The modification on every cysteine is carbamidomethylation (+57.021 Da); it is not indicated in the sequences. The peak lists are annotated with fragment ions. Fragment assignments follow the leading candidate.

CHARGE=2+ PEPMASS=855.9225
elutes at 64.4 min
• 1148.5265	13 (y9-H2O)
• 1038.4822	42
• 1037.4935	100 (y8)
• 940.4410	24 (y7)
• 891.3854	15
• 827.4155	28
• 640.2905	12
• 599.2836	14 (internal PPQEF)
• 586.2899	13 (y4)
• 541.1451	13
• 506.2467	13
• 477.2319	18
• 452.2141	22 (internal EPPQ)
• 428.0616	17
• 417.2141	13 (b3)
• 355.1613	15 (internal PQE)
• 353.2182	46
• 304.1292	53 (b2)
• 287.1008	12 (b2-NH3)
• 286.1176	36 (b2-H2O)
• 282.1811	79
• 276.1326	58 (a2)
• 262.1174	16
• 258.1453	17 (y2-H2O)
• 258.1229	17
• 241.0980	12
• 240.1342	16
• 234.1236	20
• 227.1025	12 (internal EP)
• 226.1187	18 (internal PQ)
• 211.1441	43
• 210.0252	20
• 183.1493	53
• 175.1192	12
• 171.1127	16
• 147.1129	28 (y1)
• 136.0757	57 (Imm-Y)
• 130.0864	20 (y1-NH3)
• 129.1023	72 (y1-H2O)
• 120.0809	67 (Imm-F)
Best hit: [+42.0106]-NFIKEPPQEFYEK
Estimated confidence: 75%

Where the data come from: Material from Treponema denticola ATCC 35405 was analysed. Sample conditions: strain: ATCC 35405. Enzyme used for proteolysis: trypsin. Instrument = Q Exactive.